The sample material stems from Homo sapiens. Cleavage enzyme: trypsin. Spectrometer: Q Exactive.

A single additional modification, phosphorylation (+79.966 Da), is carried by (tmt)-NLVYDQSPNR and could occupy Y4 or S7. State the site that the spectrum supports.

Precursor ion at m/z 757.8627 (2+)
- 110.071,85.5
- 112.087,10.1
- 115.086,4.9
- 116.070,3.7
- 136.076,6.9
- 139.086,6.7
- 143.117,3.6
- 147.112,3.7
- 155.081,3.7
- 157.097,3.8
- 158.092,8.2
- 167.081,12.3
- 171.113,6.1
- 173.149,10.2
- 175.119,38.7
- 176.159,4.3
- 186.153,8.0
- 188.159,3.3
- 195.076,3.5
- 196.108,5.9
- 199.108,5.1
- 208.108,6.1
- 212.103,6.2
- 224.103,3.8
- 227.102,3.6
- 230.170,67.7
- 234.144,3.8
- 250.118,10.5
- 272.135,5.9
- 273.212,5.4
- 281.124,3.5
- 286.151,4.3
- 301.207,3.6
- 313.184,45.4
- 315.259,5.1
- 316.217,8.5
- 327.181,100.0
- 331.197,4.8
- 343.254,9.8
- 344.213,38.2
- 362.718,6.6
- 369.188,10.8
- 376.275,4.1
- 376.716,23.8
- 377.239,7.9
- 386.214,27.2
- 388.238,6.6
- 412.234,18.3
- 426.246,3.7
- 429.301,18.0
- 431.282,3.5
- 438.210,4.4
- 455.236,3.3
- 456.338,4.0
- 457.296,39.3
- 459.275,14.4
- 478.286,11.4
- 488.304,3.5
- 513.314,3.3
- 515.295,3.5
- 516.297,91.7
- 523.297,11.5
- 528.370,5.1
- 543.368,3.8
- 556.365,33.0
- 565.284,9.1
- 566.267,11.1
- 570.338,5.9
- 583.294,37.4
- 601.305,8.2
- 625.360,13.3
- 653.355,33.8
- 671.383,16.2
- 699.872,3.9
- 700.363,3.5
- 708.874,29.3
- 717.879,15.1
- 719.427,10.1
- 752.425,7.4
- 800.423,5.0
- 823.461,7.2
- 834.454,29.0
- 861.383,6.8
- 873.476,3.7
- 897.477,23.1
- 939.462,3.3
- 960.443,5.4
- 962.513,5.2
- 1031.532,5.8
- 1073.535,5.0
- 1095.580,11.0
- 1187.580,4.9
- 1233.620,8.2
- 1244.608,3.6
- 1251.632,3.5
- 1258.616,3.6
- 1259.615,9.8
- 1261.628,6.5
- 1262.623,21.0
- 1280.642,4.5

The modified site is S7, giving (tmt)-NLVYDQS(ph)PNR. The assignment to S7 agrees with b4 at 719.427, b5 at 834.454 and b6 at 962.513, while the assignment to Y4 does not.

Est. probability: 99%
Ion assignments:
ion	m/z
imm. R-NH3	112.087
imm. Y	136.076
y1-NH3	158.092
y1	175.119
cleaved tag	230.170
y2-NH3	272.135
a1	316.217
b1	344.213
y3-NH3	369.188
y3	386.214
a2	429.301
y4-H3PO4	455.236
b2	457.296
a3	528.370
b3	556.365
y5-H3PO4	583.294
p-H3PO4++	708.874
b4	719.427
b5	834.454
y7-H3PO4	861.383
y8-H3PO4	960.443
b6	962.513
b7-H3PO4	1031.532
y9-H3PO4	1073.535